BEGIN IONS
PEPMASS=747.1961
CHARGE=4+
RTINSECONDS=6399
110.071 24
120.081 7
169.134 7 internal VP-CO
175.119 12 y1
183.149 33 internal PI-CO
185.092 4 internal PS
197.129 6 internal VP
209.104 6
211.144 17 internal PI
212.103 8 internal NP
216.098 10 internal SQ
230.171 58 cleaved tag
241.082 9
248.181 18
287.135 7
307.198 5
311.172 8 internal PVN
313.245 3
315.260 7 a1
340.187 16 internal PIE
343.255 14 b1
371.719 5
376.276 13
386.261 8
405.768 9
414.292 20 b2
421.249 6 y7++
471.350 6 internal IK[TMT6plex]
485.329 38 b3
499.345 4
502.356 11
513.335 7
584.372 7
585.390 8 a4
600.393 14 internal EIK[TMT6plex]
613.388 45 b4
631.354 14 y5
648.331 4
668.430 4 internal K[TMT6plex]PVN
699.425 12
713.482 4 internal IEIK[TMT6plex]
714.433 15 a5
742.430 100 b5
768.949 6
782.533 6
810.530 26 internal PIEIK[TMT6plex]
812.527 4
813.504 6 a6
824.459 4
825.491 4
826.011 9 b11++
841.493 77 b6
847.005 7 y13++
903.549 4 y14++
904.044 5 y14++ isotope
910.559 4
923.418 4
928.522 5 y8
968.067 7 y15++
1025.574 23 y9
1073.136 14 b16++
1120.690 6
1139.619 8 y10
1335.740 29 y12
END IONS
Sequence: [TMT6plex]-IAAQEVPIEIK[TMT6plex]PVNPSPLSQLQR
Match confidence: 99%
Mods: a TMT 6/10/11-plex tag on the N-terminus and a TMT 6/10/11-plex tag on K11
Elemental formula: C129[13C]8H231N33[15N]2O38
Intensity explained: 78%
Bonds covered: 16 of 22
Source protein: Acyl-coenzyme A thioesterase 8 (ACOT8, O14734)
Residues: 178-200
Species: Homo sapiens
Neutral mass: 2984.755 Da
Residues whose order the peaks leave open: P7-I8, P12-V13, P17-L18, S19-Q22

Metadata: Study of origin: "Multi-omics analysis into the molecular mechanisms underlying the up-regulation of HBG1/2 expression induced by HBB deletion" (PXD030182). Organism: Homo sapiens. Experimental condition: strain: HUDEP2; material: cells; mixed conditions: wild type and HBB knockout. Peptides were generated by digestion with trypsin. Mass spectrometer LTQ Orbitrap, fragmentation HCD.